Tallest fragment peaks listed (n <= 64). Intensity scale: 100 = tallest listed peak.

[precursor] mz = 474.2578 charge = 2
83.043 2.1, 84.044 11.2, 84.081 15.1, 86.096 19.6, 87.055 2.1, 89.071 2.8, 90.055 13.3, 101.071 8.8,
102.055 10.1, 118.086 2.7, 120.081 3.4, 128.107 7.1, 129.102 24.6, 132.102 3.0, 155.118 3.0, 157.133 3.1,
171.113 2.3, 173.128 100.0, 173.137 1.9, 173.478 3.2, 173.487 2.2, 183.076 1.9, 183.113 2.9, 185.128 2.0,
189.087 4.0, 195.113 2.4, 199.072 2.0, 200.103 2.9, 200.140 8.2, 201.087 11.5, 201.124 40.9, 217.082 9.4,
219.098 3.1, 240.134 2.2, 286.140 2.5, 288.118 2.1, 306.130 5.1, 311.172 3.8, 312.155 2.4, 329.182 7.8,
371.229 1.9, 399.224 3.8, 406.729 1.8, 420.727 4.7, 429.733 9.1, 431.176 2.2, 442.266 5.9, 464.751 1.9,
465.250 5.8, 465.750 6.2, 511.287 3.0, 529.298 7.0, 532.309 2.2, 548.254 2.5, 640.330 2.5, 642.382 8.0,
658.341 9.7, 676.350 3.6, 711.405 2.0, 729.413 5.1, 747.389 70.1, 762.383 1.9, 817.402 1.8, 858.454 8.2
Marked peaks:
y1+: 90.055
y2+: 219.098
y3+: 306.130
y5+: 548.254
y6+: 676.350
y7+: 747.389
b2+: 201.124
b5+: 529.298
b6+: 642.382
b7+: 729.413
b8+: 858.454
b8++: 429.733
y2-H2O+: 201.087
y3-H2O+: 288.118
y6-H2O+: 658.341
b2-H2O+: 183.113
b5-H2O+: 511.287
b7-H2O+: 711.405
b8-H2O++: 420.727
a2+: 173.128
precursor-H2O++: 465.250
internal VA: 171.113
internal SE-CO: 189.087
internal SE-H2O: 199.072
internal AK: 200.140
internal SE: 217.082
internal AKE-H2O: 311.172
internal AKE: 329.182
internal KEI: 371.229
internal AKEI: 442.266
E-H2O immonium: 84.044
K-NH3 immonium: 84.081
L/I immonium: 86.096
E immonium: 102.055
precursor-H2O++ iso1: 465.750
Proposed peptides:
1. TVAKEISEA	99%
Formula: C40H70N10O16 | Backbone bonds with an ion: 7 of 8 | Source protein: Kinetochore-associated protein NSL1 homolog (NSL1, Q96IY1) | Residues: 179-187 | Taxon: Homo sapiens | Observed mass: 946.501 Da

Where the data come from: The sample is from Homo sapiens. Experimental condition: run type: fraction series; strain: SK-N-MC expressing HLA-A*02:01; material: cells; health: Ewing sarcoma; treatment: interferon gamma; dose: 100 IU/mL; time: 24 h; extract: HLA class I peptides (bb7.2 immunoprecipitation); fraction: 1. Take into account that no protease digestion was applied to these peptides. Instrument: Orbitrap Fusion, HCD.